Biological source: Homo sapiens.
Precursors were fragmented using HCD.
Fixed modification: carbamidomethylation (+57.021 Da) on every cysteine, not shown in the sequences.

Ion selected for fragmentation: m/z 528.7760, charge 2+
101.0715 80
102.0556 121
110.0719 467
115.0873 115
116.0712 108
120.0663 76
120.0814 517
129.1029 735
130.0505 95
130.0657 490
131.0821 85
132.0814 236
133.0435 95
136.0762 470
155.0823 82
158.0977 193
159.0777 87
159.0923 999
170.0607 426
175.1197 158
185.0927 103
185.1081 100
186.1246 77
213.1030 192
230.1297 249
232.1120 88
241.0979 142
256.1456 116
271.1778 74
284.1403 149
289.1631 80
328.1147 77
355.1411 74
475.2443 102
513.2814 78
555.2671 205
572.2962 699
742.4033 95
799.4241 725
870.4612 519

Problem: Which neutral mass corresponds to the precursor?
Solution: 1055.537 Da [(m/z − 1.00728) × 2].

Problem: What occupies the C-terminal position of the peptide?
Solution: Arginine, R.

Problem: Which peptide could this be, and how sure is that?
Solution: WAGGLPWGGR
Probability: 99%

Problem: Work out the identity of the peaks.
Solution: 175.1197 (y1), 289.1631 (y3), 475.2443 (y4), 572.2962 (y5), 742.4033 (y7), 799.4241 (y8), 870.4612 (y9), 555.2671 (y5-NH3), 230.1297 (a2), 159.0923 (imm. W)

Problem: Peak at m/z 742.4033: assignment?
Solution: Ion: y7. m/z: 742.4033. Corresponds to the last 7 residues (GLPWGGR), charge 1+.

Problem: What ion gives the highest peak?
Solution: The ion imm. W accounts for m/z 159.0923: the immonium ion of tryptophan.

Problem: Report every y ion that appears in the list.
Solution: y1, y3, y4, y5, y7, y8 and y9.